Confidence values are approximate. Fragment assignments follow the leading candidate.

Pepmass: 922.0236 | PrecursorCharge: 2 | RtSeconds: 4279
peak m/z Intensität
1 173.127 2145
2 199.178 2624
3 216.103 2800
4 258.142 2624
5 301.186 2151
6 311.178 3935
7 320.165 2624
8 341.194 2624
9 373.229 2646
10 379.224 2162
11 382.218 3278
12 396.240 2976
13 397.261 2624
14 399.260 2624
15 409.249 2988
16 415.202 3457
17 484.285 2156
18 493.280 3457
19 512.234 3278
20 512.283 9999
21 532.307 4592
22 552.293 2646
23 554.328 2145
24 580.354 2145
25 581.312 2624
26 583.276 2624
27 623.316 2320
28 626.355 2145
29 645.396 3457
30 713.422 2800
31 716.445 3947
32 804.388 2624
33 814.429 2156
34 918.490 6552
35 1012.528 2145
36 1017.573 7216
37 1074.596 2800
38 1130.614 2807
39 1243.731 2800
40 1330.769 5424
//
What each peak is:
- 532.307: y5+
- 645.396: y6+
- 918.490: y9+
- 1017.573: y10+
- 1243.731: y12+
- 1330.769: y13+
- 713.422: b8+
- 814.429: y8-NH3+
Match: AIGSLASLLVSDALSNALK (90%)
Formula: C81H143N21O27
Precursor error: -7.4 ppm
Bond coverage: 7 of 18
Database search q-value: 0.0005
Neutral mass: 1842.033 Da
Stretches of unproven order: A1-A6, S11-A13, S15-K19

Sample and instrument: The sample was sourced from Mus musculus. Testis lysates immunoprecipitated with anti-GFP mAb magnetic beads; SDS elution, TCA precipitation, reduction/alkylation, trypsin digestion; nanoLC C18 90 min gradient on TripleTOF 5600, IDA mode. Sample details: material: testis; genotype: PRSS37-EGFP knock-in heterozygous; extract: anti-GFP immunoprecipitation. Digest: trypsin. Recorded on TripleTOF 5600.